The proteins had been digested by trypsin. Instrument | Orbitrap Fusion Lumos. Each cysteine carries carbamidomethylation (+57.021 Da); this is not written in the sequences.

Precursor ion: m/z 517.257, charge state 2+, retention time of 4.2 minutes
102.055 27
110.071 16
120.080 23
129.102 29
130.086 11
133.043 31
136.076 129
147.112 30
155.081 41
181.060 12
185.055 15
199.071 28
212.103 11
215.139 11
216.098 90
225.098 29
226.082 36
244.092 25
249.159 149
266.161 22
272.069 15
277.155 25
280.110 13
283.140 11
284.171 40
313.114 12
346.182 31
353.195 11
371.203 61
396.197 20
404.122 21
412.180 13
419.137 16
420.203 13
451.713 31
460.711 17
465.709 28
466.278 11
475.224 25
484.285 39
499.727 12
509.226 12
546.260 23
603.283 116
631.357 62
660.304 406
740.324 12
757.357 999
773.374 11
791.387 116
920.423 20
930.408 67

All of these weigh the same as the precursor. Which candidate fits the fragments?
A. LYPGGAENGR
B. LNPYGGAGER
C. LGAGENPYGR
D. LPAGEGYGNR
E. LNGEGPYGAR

LYPGGAENGR (A).

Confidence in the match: near certain, 99%
Identified fragments: 102.055 -> immonium E | 136.076 -> immonium Y | 155.081 -> internal-PG | 212.103 -> internal-PGG | 216.098 -> internal-EN-CO | 226.082 -> internal-EN-H2O | 244.092 -> internal-EN | 249.159 -> a2 | 277.155 -> b2 | 283.140 -> internal-PGGA | 346.182 -> y3 | 412.180 -> internal-PGGAE | 451.713 -> y9-H2O^2 | 460.711 -> y9^2 | 475.224 -> y4 | 546.260 -> y5 | 603.283 -> y6 | 660.304 -> y7 | 740.324 -> y8-NH3 | 757.357 -> y8 | 920.423 -> y9